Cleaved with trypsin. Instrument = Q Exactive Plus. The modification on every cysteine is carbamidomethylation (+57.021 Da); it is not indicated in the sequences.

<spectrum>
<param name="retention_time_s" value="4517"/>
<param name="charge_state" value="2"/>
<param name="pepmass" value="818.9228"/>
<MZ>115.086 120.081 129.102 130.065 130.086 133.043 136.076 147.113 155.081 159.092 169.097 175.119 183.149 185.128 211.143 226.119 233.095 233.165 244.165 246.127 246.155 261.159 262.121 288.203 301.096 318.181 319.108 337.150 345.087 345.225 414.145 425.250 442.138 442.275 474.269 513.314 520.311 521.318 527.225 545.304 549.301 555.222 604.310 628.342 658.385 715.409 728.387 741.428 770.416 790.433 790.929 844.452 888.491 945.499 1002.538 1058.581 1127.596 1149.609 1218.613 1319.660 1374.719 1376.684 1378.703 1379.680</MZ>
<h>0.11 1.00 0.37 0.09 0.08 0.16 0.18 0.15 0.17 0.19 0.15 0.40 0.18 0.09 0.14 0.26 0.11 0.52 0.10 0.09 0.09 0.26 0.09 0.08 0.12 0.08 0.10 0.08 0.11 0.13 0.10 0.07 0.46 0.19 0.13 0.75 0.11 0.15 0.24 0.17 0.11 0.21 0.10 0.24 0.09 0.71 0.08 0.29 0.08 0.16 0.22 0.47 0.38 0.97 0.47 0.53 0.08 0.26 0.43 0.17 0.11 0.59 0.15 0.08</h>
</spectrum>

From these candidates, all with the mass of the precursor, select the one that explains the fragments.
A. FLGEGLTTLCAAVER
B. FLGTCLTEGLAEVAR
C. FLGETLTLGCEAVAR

The answer is FLGTCLTEGLAEVAR, option B.

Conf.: confident
Identified fragments:
120.08 → immonium F
133.04 → immonium C(cam)
175.12 → y_1+
185.13 → LA internal
233.17 → a_2+
246.16 → y_2+
261.16 → b_2+
301.10 → GTC-H2O internal
318.18 → b_3+
319.11 → GTC internal
345.23 → y_3+
474.27 → y_4+
545.30 → y_5+
658.39 → y_6+
715.41 → y_7+
844.45 → y_8+
945.50 → y_9+
1058.58 → y_10+
1218.61 → y_11+
1319.66 → y_12+
1376.68 → y_13+